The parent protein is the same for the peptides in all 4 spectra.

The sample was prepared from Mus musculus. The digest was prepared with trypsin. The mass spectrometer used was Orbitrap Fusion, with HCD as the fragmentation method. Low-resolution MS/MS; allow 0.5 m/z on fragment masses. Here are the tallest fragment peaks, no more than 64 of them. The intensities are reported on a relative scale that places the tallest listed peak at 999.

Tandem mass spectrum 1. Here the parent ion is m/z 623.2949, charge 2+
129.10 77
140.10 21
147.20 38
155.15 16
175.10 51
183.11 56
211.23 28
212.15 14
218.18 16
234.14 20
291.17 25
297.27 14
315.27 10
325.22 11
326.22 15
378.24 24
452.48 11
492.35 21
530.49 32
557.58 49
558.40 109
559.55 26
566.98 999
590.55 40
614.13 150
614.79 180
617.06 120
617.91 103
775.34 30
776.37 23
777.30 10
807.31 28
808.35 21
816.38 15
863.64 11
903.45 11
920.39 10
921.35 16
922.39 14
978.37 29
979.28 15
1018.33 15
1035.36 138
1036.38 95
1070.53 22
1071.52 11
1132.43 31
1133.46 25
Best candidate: LPGGNNSNNSGSK
Conf.: firm
Matched peaks: 147.20 [y1 +K], 234.14 [y2 +S], 291.17 [y3 +G], 378.24 [y4 +S], 492.35 [y5 +N], 807.31 [y8 +NSN], 978.37 [y10 +GN], 1035.36 [y11 +G], 1132.43 [y12 +P], 566.98 [y12 2+], 211.23 [b2 +LP], 129.10 [y1-H2O], 183.11 [a2], 614.13 [prec-H2O 2+], 979.28 [y10 13C], 1036.38 [y11 13C], 1133.46 [y12 13C]

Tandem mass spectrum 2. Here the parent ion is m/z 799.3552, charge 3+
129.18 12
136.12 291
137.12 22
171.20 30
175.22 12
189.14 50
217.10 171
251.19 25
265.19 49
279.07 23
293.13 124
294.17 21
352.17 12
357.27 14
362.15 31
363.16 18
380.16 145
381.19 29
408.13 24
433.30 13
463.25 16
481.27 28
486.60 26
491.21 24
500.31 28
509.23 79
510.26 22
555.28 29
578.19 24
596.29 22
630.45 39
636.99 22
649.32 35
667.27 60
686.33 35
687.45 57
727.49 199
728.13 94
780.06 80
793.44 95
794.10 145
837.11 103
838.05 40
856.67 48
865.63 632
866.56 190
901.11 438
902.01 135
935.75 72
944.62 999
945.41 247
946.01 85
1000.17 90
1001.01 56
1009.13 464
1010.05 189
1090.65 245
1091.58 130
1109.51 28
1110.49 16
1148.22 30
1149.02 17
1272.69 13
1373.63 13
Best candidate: TDYESAGNNATYHGTKGEHTSR
Conf.: firm
Matched peaks: 175.22 [y1 +R], 500.31 [y4 +HTS], 686.33 [y6 +GE], 1109.51 [y10], 555.28 [y10 2+], 1272.69 [y11 +Y], 636.99 [y11 2+], 1373.63 [y12 +T], 687.45 [y12 2+], 780.06 [y14 2+ +NA], 837.11 [y15 2+ +N], 865.63 [y16 2+ +G], 901.11 [y17 2+ +A], 944.62 [y18 2+ +S], 1009.13 [y19 2+ +E], 1090.65 [y20 2+ +Y], 727.49 [y20 3+], 1148.22 [y21 2+ +D], 217.10 [b2 +TD], 380.16 [b3 +Y], 509.23 [b4 +E], 596.29 [b5 +S], 667.27 [b6 +A], 1000.17 [y19-H2O 2+], 362.15 [b3-H2O], 491.21 [b4-H2O], 578.19 [b5-H2O], 649.32 [b6-H2O], 189.14 [a2], 481.27 [a4], 793.44 [prec-H2O 3+], 136.12 [imm. Y], 381.19 [b3 13C], 510.26 [b4 13C], 1110.49 [y10 13C]

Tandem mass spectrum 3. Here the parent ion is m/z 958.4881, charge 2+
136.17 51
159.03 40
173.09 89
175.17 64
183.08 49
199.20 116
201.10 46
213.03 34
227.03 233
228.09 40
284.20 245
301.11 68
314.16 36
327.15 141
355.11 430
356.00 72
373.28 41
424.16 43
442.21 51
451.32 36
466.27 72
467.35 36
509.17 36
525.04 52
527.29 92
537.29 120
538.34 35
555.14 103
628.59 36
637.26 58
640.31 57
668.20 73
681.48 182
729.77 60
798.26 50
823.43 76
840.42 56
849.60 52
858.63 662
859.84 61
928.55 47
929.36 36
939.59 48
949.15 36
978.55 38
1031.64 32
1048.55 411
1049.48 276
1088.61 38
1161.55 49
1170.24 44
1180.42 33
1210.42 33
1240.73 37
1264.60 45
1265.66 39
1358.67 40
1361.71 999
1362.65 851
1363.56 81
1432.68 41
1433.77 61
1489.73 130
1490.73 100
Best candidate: SLPEGAPCLPQWSVYIR
Conf.: firm
Matched peaks: 175.17 [y1 +R], 451.32 [y3 +YI], 637.26 [y5 +SV], 823.43 [y6 +W], 1048.55 [y8 +PQ], 1161.55 [y9 +L], 1264.60 [y10 +C], 1361.71 [y11 +P], 681.48 [y11 2+], 1432.68 [y12 +A], 1489.73 [y13 +G], 858.63 [y15 2+ +PE], 201.10 [b2 +SL], 555.14 [b6], 183.08 [b2-H2O], 466.27 [b5-H2O], 537.29 [b6-H2O], 173.09 [a2], 527.29 [a6], 840.42 [a9], 136.17 [imm. Y], 159.03 [imm. W], 538.34 [b6-H2O 13C], 1049.48 [y8 13C], 1265.66 [y10 13C], 1362.65 [y11 13C], 1490.73 [y13 13C]

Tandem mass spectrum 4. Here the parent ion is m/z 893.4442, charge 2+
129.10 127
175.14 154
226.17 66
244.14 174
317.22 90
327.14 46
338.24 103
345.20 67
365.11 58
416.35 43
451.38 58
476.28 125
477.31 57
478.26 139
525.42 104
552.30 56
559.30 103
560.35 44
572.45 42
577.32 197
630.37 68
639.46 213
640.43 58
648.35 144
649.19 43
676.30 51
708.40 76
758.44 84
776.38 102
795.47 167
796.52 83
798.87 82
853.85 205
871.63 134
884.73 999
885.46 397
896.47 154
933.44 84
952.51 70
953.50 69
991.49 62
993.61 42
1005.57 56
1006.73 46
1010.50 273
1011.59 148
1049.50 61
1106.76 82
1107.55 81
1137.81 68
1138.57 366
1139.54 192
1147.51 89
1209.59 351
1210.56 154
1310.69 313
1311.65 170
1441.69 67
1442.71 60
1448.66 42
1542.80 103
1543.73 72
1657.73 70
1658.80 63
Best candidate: KDTMTAQNTGVSTLYR
Conf.: firm
Matched peaks: 175.14 [y1 +R], 338.24 [y2 +Y], 451.38 [y3 +L], 552.30 [y4 +T], 639.46 [y5 +S], 795.47 [y7 +GV], 896.47 [y8 +T], 1010.50 [y9 +N], 1138.57 [y10 +Q], 1209.59 [y11 +A], 1310.69 [y12 +T], 1441.69 [y13 +M], 1542.80 [y14 +T], 1657.73 [y15 +D], 244.14 [b2 +KD], 345.20 [b3 +T], 476.28 [b4 +M], 577.32 [b5 +T], 648.35 [b6 +A], 776.38 [b7 +Q], 991.49 [b9 +NT], 1147.51 [b11 +GV], 1448.66 [b14 +STL], 993.61 [y9-NH3], 226.17 [b2-H2O], 327.14 [b3-H2O], 559.30 [b5-H2O], 630.37 [b6-H2O], 758.44 [b7-H2O], 317.22 [a3], 884.73 [prec-H2O 2+], 640.43 [y5 13C], 649.19 [b6 13C], 796.52 [y7 13C], 1011.59 [y9 13C], 1139.54 [y10 13C], 1210.56 [y11 13C], 1311.65 [y12 13C], 1442.71 [y13 13C], 1543.73 [y14 13C], 1658.80 [y15 13C]

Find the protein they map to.
Catenin delta-2 (Ctnnd2, O35927).

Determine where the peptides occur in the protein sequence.
SLPEGAPCLPQWSVYIR (891-907), LPGGNNSNNSGSK (963-975), TDYESAGNNATYHGTKGEHTSR (1110-1131), KDTMTAQNTGVSTLYR (1132-1147).

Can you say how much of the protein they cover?
5% (68 of 1247 residues).